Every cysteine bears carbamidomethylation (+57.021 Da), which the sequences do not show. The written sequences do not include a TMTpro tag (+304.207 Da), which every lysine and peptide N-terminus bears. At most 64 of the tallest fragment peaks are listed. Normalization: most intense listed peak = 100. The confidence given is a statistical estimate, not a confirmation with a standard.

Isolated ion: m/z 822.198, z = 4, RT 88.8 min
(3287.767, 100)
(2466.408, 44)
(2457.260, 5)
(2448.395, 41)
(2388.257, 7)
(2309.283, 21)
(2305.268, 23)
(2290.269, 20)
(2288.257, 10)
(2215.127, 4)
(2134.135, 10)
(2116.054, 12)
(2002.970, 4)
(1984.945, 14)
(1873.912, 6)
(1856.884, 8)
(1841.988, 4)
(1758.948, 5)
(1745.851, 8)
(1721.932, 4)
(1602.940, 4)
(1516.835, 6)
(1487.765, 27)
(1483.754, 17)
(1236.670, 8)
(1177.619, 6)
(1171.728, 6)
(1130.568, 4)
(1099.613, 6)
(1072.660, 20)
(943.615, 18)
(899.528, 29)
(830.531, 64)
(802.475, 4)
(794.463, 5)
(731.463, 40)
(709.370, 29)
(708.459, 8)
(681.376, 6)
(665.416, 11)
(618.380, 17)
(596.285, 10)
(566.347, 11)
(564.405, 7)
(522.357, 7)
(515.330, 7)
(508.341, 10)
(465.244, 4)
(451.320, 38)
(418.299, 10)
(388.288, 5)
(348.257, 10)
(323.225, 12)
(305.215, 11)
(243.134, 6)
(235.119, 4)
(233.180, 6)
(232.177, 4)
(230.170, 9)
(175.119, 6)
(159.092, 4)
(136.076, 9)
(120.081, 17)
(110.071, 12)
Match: LAELVIEVLQQNEEHHAEPHVDK, 0.99
Modified residues: only the fixed ones | Theoretical neutral mass: 3284.7650 Da | Backbone bonds with an ion: 16 of 22 | Source protein: Calcium dependent secretion activator (Cadps, A0A8I6B2G7) | Protein positions: 906-928 | Observed mass: 3284.763 Da
Assigned peaks: 110.071 = imm. H, 305.215 = whole tag, 418.299 = b1, 451.320 = y1, 566.347 = y2, 618.380 = b3, 665.416 = y3, 731.463 = b4, 802.475 = y4, 830.531 = b5, 899.528 = y5, 943.615 = b6, 1072.660 = b7, 1099.613 = y7, 1171.728 = b8, 1236.670 = y8, 1745.851 = y12, 1856.884 = y13-17, 1873.912 = y13, 1984.945 = y14-17

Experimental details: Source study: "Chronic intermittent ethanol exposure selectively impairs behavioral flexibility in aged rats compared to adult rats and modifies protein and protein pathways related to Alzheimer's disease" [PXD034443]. Source species: Rattus norvegicus. enzyme=trypsin. Run on Q Exactive HF.